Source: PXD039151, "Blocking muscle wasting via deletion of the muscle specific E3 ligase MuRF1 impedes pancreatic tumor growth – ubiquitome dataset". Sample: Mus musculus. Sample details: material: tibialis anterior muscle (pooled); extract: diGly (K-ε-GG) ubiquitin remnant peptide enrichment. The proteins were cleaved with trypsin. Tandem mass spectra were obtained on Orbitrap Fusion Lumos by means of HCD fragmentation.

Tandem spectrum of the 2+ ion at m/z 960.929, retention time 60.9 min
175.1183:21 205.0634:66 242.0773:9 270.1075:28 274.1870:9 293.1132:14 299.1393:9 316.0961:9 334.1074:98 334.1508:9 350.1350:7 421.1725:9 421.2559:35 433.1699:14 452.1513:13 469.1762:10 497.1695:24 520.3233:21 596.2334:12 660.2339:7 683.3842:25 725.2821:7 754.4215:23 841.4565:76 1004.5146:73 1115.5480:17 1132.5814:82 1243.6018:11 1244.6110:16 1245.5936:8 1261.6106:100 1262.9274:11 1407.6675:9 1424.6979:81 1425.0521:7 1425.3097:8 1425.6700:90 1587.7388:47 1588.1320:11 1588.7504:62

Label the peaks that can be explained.
y1 at 175.12 | y2 at 274.19 | y3 at 421.26 | y4 at 520.32 | y5 at 683.38 | y6 at 754.42 | y7 at 841.46 | y8 at 1004.51 | y9 at 1132.58 | y10 at 1261.61 | y11 at 1424.70 | y12 at 1587.74 | b2 at 205.06 | b3 at 334.11 | b4 at 497.17 | b5 at 660.23 | y9-NH3 at 1115.55 | y10-H2O at 1243.60 | y10-NH3 at 1244.61 | y11-NH3 at 1407.67 | b3-CH4SO at 270.11 | b3-H2O at 316.10 | b4-CH4SO at 433.17 | b5-CH4SO at 596.23 | a4 at 469.18 | int(EY) at 293.11 | int(GEY) at 350.14 | int(YEQ) at 421.17 | y12 isotope at 1588.75

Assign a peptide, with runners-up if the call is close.
M(ox)GEYYEQYSAYVFVR
Est. probability: 99%

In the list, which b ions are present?
b2, b3, b4 and b5.

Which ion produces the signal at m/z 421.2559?
m/z: 421.2559 | Ion: y3 | Description: the last 3 residues (FVR), charge 1+